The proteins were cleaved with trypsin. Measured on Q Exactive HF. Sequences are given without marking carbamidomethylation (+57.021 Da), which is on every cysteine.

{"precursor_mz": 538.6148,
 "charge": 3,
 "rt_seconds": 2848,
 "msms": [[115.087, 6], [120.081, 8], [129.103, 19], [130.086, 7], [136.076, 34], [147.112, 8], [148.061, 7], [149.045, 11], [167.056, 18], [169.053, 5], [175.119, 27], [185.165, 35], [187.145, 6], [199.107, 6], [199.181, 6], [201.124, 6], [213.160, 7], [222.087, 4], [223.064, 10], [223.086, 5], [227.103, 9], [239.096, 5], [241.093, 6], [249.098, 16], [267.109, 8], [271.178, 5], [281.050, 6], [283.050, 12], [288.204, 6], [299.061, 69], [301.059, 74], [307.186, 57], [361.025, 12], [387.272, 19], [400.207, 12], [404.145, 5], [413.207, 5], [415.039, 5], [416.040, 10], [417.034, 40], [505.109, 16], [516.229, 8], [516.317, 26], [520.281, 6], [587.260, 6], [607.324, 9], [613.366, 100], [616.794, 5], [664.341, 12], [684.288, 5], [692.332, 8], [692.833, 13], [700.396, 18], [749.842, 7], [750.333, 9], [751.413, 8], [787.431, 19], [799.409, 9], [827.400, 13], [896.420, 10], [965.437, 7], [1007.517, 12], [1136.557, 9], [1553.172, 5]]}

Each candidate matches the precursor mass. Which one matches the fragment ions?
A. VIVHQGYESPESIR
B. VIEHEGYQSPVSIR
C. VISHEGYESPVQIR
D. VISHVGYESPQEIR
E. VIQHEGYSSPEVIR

Candidate E: VIQHEGYSSPEVIR. Matched b and y ion counts: 3 for A, 3 for B, 3 for C, 3 for D and 14 for E.

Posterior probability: 99%
Annotated peaks: 175.119 [y1], 288.204 [y2], 387.272 [y3], 516.317 [y4], 613.366 [y5], 307.186 [y5 2+], 700.396 [y6], 787.431 [y7], 1007.517 [y9], 1136.557 [y10], 213.160 [b2], 607.324 [b5], 664.341 [b6], 827.400 [b7], 271.178 [y2-NH3], 692.332 [y12-H2O 2+], 692.833 [y12-NH3 2+], 896.420 [b8-H2O], 185.165 [a2], 799.409 [a7], 199.107 [internal PE-CO], 227.103 [internal PE], 249.098 [internal HE-H2O], 267.109 [internal HE], 136.076 [imm Y]